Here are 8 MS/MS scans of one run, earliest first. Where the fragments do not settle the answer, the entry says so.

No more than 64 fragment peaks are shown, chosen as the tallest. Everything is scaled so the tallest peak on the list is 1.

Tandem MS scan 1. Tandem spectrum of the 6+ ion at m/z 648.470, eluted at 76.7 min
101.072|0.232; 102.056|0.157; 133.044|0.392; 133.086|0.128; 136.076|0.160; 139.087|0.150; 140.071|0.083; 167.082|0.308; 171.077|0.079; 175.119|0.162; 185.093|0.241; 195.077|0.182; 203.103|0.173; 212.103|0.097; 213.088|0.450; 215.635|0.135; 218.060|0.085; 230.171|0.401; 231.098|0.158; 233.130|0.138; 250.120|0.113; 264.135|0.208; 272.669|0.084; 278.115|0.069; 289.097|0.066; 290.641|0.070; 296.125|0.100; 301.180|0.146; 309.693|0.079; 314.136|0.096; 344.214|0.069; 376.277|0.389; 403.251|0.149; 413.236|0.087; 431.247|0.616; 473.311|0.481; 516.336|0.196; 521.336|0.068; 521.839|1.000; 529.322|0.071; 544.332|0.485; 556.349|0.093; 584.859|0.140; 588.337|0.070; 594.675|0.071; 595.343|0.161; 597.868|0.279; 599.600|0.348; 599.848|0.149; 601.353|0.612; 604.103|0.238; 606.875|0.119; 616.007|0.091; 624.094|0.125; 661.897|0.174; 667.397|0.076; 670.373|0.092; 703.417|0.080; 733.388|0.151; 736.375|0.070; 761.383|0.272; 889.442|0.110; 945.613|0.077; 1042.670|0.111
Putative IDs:
1) (+229.16)-GGSLGC(+57.02)QTETDPDTQS(+79.97)PPYM(+15.99)GATS(+79.97)PPK(+229.16)DK(+229.16): 30%
2) (+229.16)-GGSLGC(+57.02)QT(+79.97)ETDPDTQSPPYM(+15.99)GATS(+79.97)PPK(+229.16)DK(+229.16): 20%
3) (+229.16)-GGSLGC(+57.02)QTETDPDTQSPPY(+79.97)M(+15.99)GATS(+79.97)PPK(+229.16)DK(+229.16): 15%
4) (+229.16)-GGSLGC(+57.02)QTET(+79.97)DPDTQSPPYM(+15.99)GATS(+79.97)PPK(+229.16)DK(+229.16): 5%
5) another sequence or form: 30%
Interpreted peaks (best match):
101.072|0.232 (immonium Q); 102.056|0.157 (immonium E); 133.044|0.392 (immonium C(cam)); 133.086|0.128 (?); 136.076|0.160 (immonium Y); 139.087|0.150 (?); 140.071|0.083 (?); 167.082|0.308 (?); 171.077|0.079 (?); 175.119|0.162 (?); 185.093|0.241 (?); 195.077|0.182 (?); 203.103|0.173 (?); 212.103|0.097 (?); 213.088|0.450 (?); 215.635|0.135 (?); 218.060|0.085 (?); 230.171|0.401 (tag ion); 231.098|0.158 (?); 233.130|0.138 (?); 250.120|0.113 (?); 264.135|0.208 (?); 272.669|0.084 (?); 278.115|0.069 (?); 289.097|0.066 (?); 290.641|0.070 (?); 296.125|0.100 (internal TDP-H2O); 301.180|0.146 (?); 309.693|0.079 (?); 314.136|0.096 (internal TDP); 344.214|0.069 (b(2)+); 376.277|0.389 (y(1)+); 403.251|0.149 (a(3)+); 413.236|0.087 (b(3)-H2O+); 431.247|0.616 (b(3)+); 473.311|0.481 (y(4)++); 516.336|0.196 (a(4)+); 521.336|0.068 (?); 521.839|1.000 (y(5)++); 529.322|0.071 (?); 544.332|0.485 (b(4)+); 556.349|0.093 (y(6)-H3PO4++); 584.859|0.140 (?); 588.337|0.070 (?); 594.675|0.071 (?); 595.343|0.161 (?); 597.868|0.279 (?); 599.600|0.348 (?); 599.848|0.149 (?); 601.353|0.612 (b(5)+); 604.103|0.238 (?); 606.875|0.119 (y(7)-H3PO4++); 616.007|0.091 (?); 624.094|0.125 (?); 661.897|0.174 (?); 667.397|0.076 (internal PPK(+229.16)D); 670.373|0.092 (?); 703.417|0.080 (?); 733.388|0.151 (a(6)+); 736.375|0.070 (?); 761.383|0.272 (b(6)+); 889.442|0.110 (b(7)+); 945.613|0.077 (y(4)+); 1042.670|0.111 (y(5)+)

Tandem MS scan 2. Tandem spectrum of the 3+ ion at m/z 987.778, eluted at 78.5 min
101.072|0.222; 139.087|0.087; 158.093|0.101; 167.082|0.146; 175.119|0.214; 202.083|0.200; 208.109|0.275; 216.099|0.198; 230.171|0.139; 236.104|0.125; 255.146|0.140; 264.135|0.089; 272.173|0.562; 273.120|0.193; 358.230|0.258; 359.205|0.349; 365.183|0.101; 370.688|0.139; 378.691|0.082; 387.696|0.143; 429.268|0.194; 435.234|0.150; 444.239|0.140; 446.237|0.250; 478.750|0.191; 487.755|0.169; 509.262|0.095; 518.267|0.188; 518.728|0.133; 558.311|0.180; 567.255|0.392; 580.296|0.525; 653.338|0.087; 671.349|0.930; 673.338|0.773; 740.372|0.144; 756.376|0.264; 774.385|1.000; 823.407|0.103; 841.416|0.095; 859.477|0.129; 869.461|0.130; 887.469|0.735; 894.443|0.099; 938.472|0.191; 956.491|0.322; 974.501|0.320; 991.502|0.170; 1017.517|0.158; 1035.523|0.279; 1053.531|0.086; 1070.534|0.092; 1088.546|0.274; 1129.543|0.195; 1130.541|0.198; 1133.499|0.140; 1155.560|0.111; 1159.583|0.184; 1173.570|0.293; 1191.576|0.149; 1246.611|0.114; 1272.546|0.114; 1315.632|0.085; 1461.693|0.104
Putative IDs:
1) (+229.16)-QAEDTISNASSQLSS(+79.97)PPTS(+79.97)PQSSPR: 85%
2) (+229.16)-QAEDTISNASSQLS(+79.97)SPPTS(+79.97)PQSSPR: 10%
Matched intensity: 72% | Protein match: Rap guanine nucleotide exchange factor 2 (Rapgef2, Q8CHG7) | Order not fixed by the main ion series: S11-Q12, L13-S15, P17-S19, P20-Q21
Interpreted peaks (best match):
101.072|0.222 (immonium Q); 139.087|0.087 (?); 158.093|0.101 (y(1)-NH3+); 167.082|0.146 (?); 175.119|0.214 (y(1)+); 202.083|0.200 (internal SN); 208.109|0.275 (?); 216.099|0.198 (internal SQ); 230.171|0.139 (tag ion); 236.104|0.125 (?); 255.146|0.140 (y(2)-NH3+); 264.135|0.089 (?); 272.173|0.562 (y(2)+); 273.120|0.193 (internal SNA); 358.230|0.258 (b(1)+); 359.205|0.349 (y(3)+); 365.183|0.101 (?); 370.688|0.139 (y(7)-H3PO4++); 378.691|0.082 (?); 387.696|0.143 (?); 429.268|0.194 (b(2)+); 435.234|0.150 (?); 444.239|0.140 (?); 446.237|0.250 (y(4)+); 478.750|0.191 (?); 487.755|0.169 (?); 509.262|0.095 (?); 518.267|0.188 (y(10)-H3PO4++); 518.728|0.133 (y(9)++); 558.311|0.180 (b(3)+); 567.255|0.392 (y(10)++); 580.296|0.525 (?); 653.338|0.087 (y(6)-H2O+); 671.349|0.930 (y(6)+); 673.338|0.773 (b(4)+); 740.372|0.144 (y(7)-H3PO4+); 756.376|0.264 (b(5)-H2O+); 774.385|1.000 (b(5)+); 823.407|0.103 (?); 841.416|0.095 (y(8)-H3PO4+); 859.477|0.129 (a(6)+); 869.461|0.130 (b(6)-H2O+); 887.469|0.735 (b(6)+); 894.443|0.099 (?); 938.472|0.191 (y(9)-H3PO4+); 956.491|0.322 (b(7)-H2O+); 974.501|0.320 (b(7)+); 991.502|0.170 (?); 1017.517|0.158 (?); 1035.523|0.279 (y(10)-H3PO4+); 1053.531|0.086 (?); 1070.534|0.092 (b(8)-H2O+); 1088.546|0.274 (b(8)+); 1129.543|0.195 (?); 1130.541|0.198 (?); 1133.499|0.140 (y(10)+); 1155.560|0.111 (?); 1159.583|0.184 (b(9)+); 1173.570|0.293 (?); 1191.576|0.149 (?); 1246.611|0.114 (b(10)+); 1272.546|0.114 (?); 1315.632|0.085 (b(11)-H2O+); 1461.693|0.104 (b(12)+)

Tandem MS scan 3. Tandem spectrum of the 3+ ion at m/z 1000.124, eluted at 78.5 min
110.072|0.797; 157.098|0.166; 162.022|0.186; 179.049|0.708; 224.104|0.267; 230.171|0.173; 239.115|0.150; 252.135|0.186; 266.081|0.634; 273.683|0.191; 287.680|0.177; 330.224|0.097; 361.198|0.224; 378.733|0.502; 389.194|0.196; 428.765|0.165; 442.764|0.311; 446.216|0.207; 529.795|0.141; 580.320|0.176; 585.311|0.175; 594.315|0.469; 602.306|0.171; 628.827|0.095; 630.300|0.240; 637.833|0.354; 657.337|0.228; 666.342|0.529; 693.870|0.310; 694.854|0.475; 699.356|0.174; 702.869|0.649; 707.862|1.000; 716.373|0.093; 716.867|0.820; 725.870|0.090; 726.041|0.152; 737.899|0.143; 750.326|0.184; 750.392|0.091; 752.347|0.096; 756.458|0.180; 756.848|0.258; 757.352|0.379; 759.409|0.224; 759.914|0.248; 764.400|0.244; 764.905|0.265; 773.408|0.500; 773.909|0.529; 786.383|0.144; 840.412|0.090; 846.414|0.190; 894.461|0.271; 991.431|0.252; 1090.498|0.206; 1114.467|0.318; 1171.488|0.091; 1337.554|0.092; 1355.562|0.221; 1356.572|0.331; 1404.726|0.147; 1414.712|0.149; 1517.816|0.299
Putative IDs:
1) (+229.16)-SRTLS(+79.97)QSSESGTLPSGPPGHTMEVSC(+57.02): 90%
2) (+229.16)-S(+79.97)RTLSQSSESGTLPSGPPGHTMEVSC(+57.02): 10%
Matched intensity: 48% | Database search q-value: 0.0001 | Protein match: Protein NDRG2 (Ndrg2, Q9QYG0) | Order not fixed by the main ion series: S1-T3, L4-S15, P17-V24
Interpreted peaks (best match):
110.072|0.797 (immonium H); 157.098|0.166 (?); 162.022|0.186 (?); 179.049|0.708 (y(1)+); 224.104|0.267 (?); 230.171|0.173 (tag ion); 239.115|0.150 (internal HT); 252.135|0.186 (internal GPP); 266.081|0.634 (y(2)+); 273.683|0.191 (?); 287.680|0.177 (b(3)++); 330.224|0.097 (?); 361.198|0.224 (?); 378.733|0.502 (b(5)-H3PO4++); 389.194|0.196 (internal PPGH); 428.765|0.165 (?); 442.764|0.311 (b(6)-H3PO4++); 446.216|0.207 (?); 529.795|0.141 (b(8)-H3PO4++); 580.320|0.176 (?); 585.311|0.175 (?); 594.315|0.469 (b(9)-H3PO4++); 602.306|0.171 (?); 628.827|0.095 (?); 630.300|0.240 (?); 637.833|0.354 (b(10)-H3PO4++); 657.337|0.228 (?); 666.342|0.529 (b(11)-H3PO4++); 693.870|0.310 (?); 694.854|0.475 (?); 699.356|0.174 (?); 702.869|0.649 (?); 707.862|1.000 (?); 716.373|0.093 (?); 716.867|0.820 (b(12)-H3PO4++); 725.870|0.090 (?); 726.041|0.152 (?); 737.899|0.143 (?); 750.326|0.184 (?); 750.392|0.091 (?); 752.347|0.096 (?); 756.458|0.180 (b(5)-H3PO4+); 756.848|0.258 (b(12)-H2O++); 757.352|0.379 (b(12)-H2O++ iso1); 759.409|0.224 (?); 759.914|0.248 (?); 764.400|0.244 (?); 764.905|0.265 (?); 773.408|0.500 (b(13)-H3PO4++); 773.909|0.529 (b(13)-H3PO4++ iso1); 786.383|0.144 (?); 840.412|0.090 (?); 846.414|0.190 (?); 894.461|0.271 (?); 991.431|0.252 (?); 1090.498|0.206 (?); 1114.467|0.318 (y(10)+); 1171.488|0.091 (y(11)+); 1337.554|0.092 (y(13)-H2O+); 1355.562|0.221 (?); 1356.572|0.331 (?); 1404.726|0.147 (?); 1414.712|0.149 (?); 1517.816|0.299 (?)

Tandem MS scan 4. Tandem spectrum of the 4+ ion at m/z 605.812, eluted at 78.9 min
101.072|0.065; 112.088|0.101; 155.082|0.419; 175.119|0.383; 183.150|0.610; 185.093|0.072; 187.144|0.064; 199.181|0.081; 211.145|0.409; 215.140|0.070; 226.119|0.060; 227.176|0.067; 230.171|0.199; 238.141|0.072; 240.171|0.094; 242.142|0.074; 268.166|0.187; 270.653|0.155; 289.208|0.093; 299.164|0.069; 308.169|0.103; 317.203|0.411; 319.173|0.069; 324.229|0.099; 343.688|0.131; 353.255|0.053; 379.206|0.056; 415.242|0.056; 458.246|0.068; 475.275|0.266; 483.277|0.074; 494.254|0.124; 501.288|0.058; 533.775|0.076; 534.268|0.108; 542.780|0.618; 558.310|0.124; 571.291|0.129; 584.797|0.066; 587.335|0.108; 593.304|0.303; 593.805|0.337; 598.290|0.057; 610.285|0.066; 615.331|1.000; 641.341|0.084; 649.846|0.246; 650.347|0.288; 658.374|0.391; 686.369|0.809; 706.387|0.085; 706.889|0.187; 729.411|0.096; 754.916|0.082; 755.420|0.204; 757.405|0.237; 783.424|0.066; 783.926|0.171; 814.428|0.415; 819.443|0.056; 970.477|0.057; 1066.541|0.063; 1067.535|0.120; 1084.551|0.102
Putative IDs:
1) (+229.16)-SPSGGAAGPLLTPS(+79.97)QSLDGSRR: 50%
2) (+229.16)-SPSGGAAGPLLTPSQS(+79.97)LDGSRR: 50%
Protein match: BTB/POZ domain-containing protein KCTD12 (Kctd12, Q6WVG3)
Interpreted peaks (best match):
101.072|0.065 (immonium Q); 112.088|0.101 (immonium R-NH3); 155.082|0.419 (internal GP); 175.119|0.383 (y(1)+); 183.150|0.610 (internal PL-CO); 185.093|0.072 (internal PS); 187.144|0.064 (internal LT-CO); 199.181|0.081 (internal LL-CO); 211.145|0.409 (internal PL); 215.140|0.070 (internal LT); 226.119|0.060 (internal AGP); 227.176|0.067 (internal LL); 230.171|0.199 (tag ion); 238.141|0.072 (y(4)++); 240.171|0.094 (?); 242.142|0.074 (?); 268.166|0.187 (internal GPL); 270.653|0.155 (?); 289.208|0.093 (a(1)+); 299.164|0.069 (?); 308.169|0.103 (?); 317.203|0.411 (b(1)+); 319.173|0.069 (?); 324.229|0.099 (internal PLL); 343.688|0.131 (?); 353.255|0.053 (?); 379.206|0.056 (?); 415.242|0.056 (?); 458.246|0.068 (y(4)-NH3+); 475.275|0.266 (y(4)+); 483.277|0.074 (b(3)-H2O+); 494.254|0.124 (y(9)-H3PO4++); 501.288|0.058 (b(3)+); 533.775|0.076 (?); 534.268|0.108 (?); 542.780|0.618 (y(10)-H3PO4++); 558.310|0.124 (b(4)+); 571.291|0.129 (?); 584.797|0.066 (?); 587.335|0.108 (a(5)+); 593.304|0.303 (y(11)-H3PO4++); 593.805|0.337 (y(11)-H3PO4++ iso1); 598.290|0.057 (?); 610.285|0.066 (?); 615.331|1.000 (b(5)+); 641.341|0.084 (?); 649.846|0.246 (y(12)-H3PO4++); 650.347|0.288 (y(12)-H3PO4++ iso1); 658.374|0.391 (a(6)+); 686.369|0.809 (b(6)+); 706.387|0.085 (y(13)-H3PO4++); 706.889|0.187 (?); 729.411|0.096 (a(7)+); 754.916|0.082 (y(14)-H3PO4++); 755.420|0.204 (?); 757.405|0.237 (b(7)+); 783.424|0.066 (y(15)-H3PO4++); 783.926|0.171 (?); 814.428|0.415 (b(8)+); 819.443|0.056 (?); 970.477|0.057 (?); 1066.541|0.063 (?); 1067.535|0.120 (?); 1084.551|0.102 (y(10)-H3PO4+)

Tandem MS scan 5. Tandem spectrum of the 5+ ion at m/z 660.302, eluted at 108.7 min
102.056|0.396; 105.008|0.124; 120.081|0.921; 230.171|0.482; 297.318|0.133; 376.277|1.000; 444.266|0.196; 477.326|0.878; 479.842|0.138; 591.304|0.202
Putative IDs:
1) (+229.16)-DVM(+15.99)SDETNNEETES(+79.97)PSQEFVNITK(+229.16): 20%
2) (+229.16)-DVM(+15.99)S(+79.97)DETNNEETESPSQEFVNITK(+229.16): 20%
3) (+229.16)-DVM(+15.99)SDET(+79.97)NNEETESPSQEFVNITK(+229.16): 5%
4) (+229.16)-DVM(+15.99)SDETNNEETESPS(+79.97)QEFVNITK(+229.16): 5%
5) another sequence or form: 50%
Interpreted peaks (best match):
102.056|0.396 (immonium E); 105.008|0.124 (?); 120.081|0.921 (immonium F); 230.171|0.482 (tag ion); 297.318|0.133 (?); 376.277|1.000 (y(1)+); 444.266|0.196 (b(2)+); 477.326|0.878 (y(2)+); 479.842|0.138 (?); 591.304|0.202 (b(3)+)

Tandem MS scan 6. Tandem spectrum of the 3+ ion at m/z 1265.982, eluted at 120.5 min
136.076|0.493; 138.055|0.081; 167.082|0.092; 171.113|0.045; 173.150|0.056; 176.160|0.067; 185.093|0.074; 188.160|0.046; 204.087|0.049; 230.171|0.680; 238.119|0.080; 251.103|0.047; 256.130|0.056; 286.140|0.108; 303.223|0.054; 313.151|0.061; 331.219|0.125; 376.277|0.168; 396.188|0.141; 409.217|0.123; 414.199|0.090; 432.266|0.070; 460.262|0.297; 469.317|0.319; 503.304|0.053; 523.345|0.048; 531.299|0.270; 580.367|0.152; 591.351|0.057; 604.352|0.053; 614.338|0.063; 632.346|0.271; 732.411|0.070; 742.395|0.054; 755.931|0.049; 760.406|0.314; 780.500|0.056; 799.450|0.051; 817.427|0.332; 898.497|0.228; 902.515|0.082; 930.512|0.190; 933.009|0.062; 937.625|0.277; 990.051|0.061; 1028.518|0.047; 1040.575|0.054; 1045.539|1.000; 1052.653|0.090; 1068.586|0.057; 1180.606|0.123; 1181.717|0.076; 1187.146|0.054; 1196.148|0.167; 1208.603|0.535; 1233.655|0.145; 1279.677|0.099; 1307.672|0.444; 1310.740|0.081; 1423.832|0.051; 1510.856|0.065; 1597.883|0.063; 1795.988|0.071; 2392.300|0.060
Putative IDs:
1) (+229.16)-TEATQGLDYVPSAGTIS(+79.97)PTSSLEEDK(+229.16)GFK(+229.16): 95%
Matched intensity: 88% | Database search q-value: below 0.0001 | Protein match: Microtubule-associated protein 1A (Map1a, Q9QYR6) | Order not fixed by the main ion series: P11-S17, P18-T19
Interpreted peaks:
136.076|0.493 (immonium Y); 138.055|0.081 (?); 167.082|0.092 (internal PS-H2O); 171.113|0.045 (internal GL); 173.150|0.056 (?); 176.160|0.067 (?); 185.093|0.074 (internal PS); 188.160|0.046 (?); 204.087|0.049 (?); 230.171|0.680 (tag ion); 238.119|0.080 (internal PSA-H2O); 251.103|0.047 (?); 256.130|0.056 (internal PSA); 286.140|0.108 (internal GLD); 303.223|0.054 (a(1)+); 313.151|0.061 (internal PSAG); 331.219|0.125 (b(1)+); 376.277|0.168 (y(1)+); 396.188|0.141 (?); 409.217|0.123 (?); 414.199|0.090 (internal QGLD); 432.266|0.070 (a(2)+); 460.262|0.297 (b(2)+); 469.317|0.319 (y(4)++); 503.304|0.053 (a(3)+); 523.345|0.048 (y(2)+); 531.299|0.270 (b(3)+); 580.367|0.152 (y(3)+); 591.351|0.057 (y(6)++); 604.352|0.053 (a(4)+); 614.338|0.063 (b(4)-H2O+); 632.346|0.271 (b(4)+); 732.411|0.070 (a(5)+); 742.395|0.054 (b(5)-H2O+); 755.931|0.049 (y(9)++); 760.406|0.314 (b(5)+); 780.500|0.056 (?); 799.450|0.051 (y(10)++); 817.427|0.332 (b(6)+); 898.497|0.228 (y(12)++); 902.515|0.082 (a(7)+); 930.512|0.190 (b(7)+); 933.009|0.062 (y(13)-H3PO4++); 937.625|0.277 (y(4)+); 990.051|0.061 (?); 1028.518|0.047 (b(8)-NH3+); 1040.575|0.054 (?); 1045.539|1.000 (b(8)+); 1052.653|0.090 (y(5)+); 1068.586|0.057 (y(16)-H3PO4++); 1180.606|0.123 (a(9)+); 1181.717|0.076 (?); 1187.146|0.054 (?); 1196.148|0.167 (y(19)-H3PO4++); 1208.603|0.535 (b(9)+); 1233.655|0.145 (?); 1279.677|0.099 (a(10)+); 1307.672|0.444 (b(10)+); 1310.740|0.081 (y(7)+); 1423.832|0.051 (y(8)+); 1510.856|0.065 (y(9)+); 1597.883|0.063 (y(10)+); 1795.988|0.071 (y(12)+); 2392.300|0.060 (?)

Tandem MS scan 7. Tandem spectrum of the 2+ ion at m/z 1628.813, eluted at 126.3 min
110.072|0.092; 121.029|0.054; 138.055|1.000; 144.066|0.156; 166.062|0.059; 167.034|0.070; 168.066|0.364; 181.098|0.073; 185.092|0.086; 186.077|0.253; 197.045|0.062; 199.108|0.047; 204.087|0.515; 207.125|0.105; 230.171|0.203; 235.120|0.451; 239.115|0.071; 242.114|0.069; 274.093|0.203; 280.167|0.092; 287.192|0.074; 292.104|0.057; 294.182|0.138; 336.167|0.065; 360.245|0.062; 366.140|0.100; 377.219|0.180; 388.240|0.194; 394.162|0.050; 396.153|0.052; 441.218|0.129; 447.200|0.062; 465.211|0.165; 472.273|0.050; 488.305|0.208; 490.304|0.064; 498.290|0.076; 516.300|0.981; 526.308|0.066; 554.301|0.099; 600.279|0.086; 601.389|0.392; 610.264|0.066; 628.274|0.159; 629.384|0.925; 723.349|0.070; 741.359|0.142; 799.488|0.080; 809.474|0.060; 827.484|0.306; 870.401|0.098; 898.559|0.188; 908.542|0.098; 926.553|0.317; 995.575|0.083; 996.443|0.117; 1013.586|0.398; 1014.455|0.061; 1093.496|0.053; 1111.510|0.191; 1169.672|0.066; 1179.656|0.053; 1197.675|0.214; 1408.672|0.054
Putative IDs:
1) (+229.16)-GTQLPTVSPSPPVM(+15.99)IPTVPHTEYIEGS(+79.97)P: 45%
2) (+229.16)-GTQLPTVSPSPPVM(+15.99)IPTVPHT(+79.97)EYIEGSP: 40%
3) another sequence or form: 15%
Protein match: Microtubule-associated protein 6 (Map6, Q7TSJ2)
Interpreted peaks (best match):
110.072|0.092 (immonium H); 121.029|0.054 (?); 138.055|1.000 (?); 144.066|0.156 (?); 166.062|0.059 (?); 167.034|0.070 (?); 168.066|0.364 (?); 181.098|0.073 (internal PT-H2O); 185.092|0.086 (y(2)-H3PO4+); 186.077|0.253 (?); 197.045|0.062 (?); 199.108|0.047 (internal PT); 204.087|0.515 (?); 207.125|0.105 (internal PH-CO); 230.171|0.203 (tag ion); 235.120|0.451 (internal PH); 239.115|0.071 (internal HT); 242.114|0.069 (y(3)-H3PO4+); 274.093|0.203 (?); 280.167|0.092 (?); 287.192|0.074 (b(1)+); 292.104|0.057 (?); 294.182|0.138 (internal PPV); 336.167|0.065 (internal PHT); 360.245|0.062 (a(2)+); 366.140|0.100 (?); 377.219|0.180 (?); 388.240|0.194 (b(2)+); 394.162|0.050 (internal TEY); 396.153|0.052 (?); 441.218|0.129 (internal PPVM(+15.99)); 447.200|0.062 (?); 465.211|0.165 (internal PHTE); 472.273|0.050 (?); 488.305|0.208 (a(3)+); 490.304|0.064 (?); 498.290|0.076 (b(3)-H2O+); 516.300|0.981 (b(3)+); 526.308|0.066 (?); 554.301|0.099 (internal PPVM(+15.99)I); 600.279|0.086 (?); 601.389|0.392 (a(4)+); 610.264|0.066 (?); 628.274|0.159 (internal PHTEY); 629.384|0.925 (b(4)+); 723.349|0.070 (?); 741.359|0.142 (internal PHTEYI); 799.488|0.080 (a(6)+); 809.474|0.060 (b(6)-H2O+); 827.484|0.306 (b(6)+); 870.401|0.098 (?); 898.559|0.188 (a(7)+); 908.542|0.098 (b(7)-H2O+); 926.553|0.317 (b(7)+); 995.575|0.083 (b(8)-H2O+); 996.443|0.117 (?); 1013.586|0.398 (b(8)+); 1014.455|0.061 (y(9)-H3PO4+); 1093.496|0.053 (?); 1111.510|0.191 (y(10)-H3PO4+); 1169.672|0.066 (a(10)+); 1179.656|0.053 (b(10)-H2O+); 1197.675|0.214 (b(10)+); 1408.672|0.054 (y(13)-H3PO4+)

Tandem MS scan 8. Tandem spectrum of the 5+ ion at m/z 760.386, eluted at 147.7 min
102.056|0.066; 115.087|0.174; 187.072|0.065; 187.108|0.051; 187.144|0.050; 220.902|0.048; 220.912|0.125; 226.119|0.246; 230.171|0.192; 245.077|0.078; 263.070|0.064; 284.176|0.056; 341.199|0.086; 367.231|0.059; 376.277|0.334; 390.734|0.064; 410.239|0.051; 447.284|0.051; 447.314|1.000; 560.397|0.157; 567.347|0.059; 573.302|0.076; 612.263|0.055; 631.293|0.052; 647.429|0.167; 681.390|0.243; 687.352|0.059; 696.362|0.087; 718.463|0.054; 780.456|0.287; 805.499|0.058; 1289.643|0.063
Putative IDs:
1) (+229.16)-HLSNVSSTGSIDM(+15.99)VDS(+79.97)PQLATLADEVSASLAK(+229.16): 50%
2) (+229.16)-HLSNVSS(+79.97)TGSIDM(+15.99)VDSPQLATLADEVSASLAK(+229.16): 10%
3) (+229.16)-HLSNVSSTGS(+79.97)IDM(+15.99)VDSPQLATLADEVSASLAK(+229.16): 10%
4) (+229.16)-HLSNVS(+79.97)STGSIDM(+15.99)VDSPQLATLADEVSASLAK(+229.16): 5%
5) another sequence or form: 25%
Interpreted peaks (best match):
102.056|0.066 (immonium E); 115.087|0.174 (?); 187.072|0.065 (internal AD); 187.108|0.051 (internal VS); 187.144|0.050 (?); 220.902|0.048 (?); 220.912|0.125 (?); 226.119|0.246 (internal PQ); 230.171|0.192 (tag ion); 245.077|0.078 (internal DE); 263.070|0.064 (internal DM(+15.99)); 284.176|0.056 (b(3)++); 341.199|0.086 (b(4)++); 367.231|0.059 (b(1)+); 376.277|0.334 (y(1)+); 390.734|0.064 (b(5)++); 410.239|0.051 (internal PQLA); 447.284|0.051 (?); 447.314|1.000 (y(2)+); 560.397|0.157 (y(3)+); 567.347|0.059 (b(3)+); 573.302|0.076 (?); 612.263|0.055 (?); 631.293|0.052 (?); 647.429|0.167 (y(4)+); 681.390|0.243 (b(4)+); 687.352|0.059 (?); 696.362|0.087 (?); 718.463|0.054 (y(5)+); 780.456|0.287 (b(5)+); 805.499|0.058 (y(6)+); 1289.643|0.063 (?)

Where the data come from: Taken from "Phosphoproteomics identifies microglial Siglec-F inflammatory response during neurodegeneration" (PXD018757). The sample is from Mus musculus. Phosphoproteomics of mouse models of neurodegeneration (CK-p25, 5XFAD, Tau P301S) in hippocampus and cortex, compared with wild-type or control mice. TMT-multiplexed peptides were enriched for phosphotyrosine, MAPK/CDK substrate motifs or global phosphopeptides. The sample: method: TMT labelled, phosphopeptide enrichment, LC-MS/MS. For digestion, trypsin was used. Tandem mass spectra were obtained by HCD.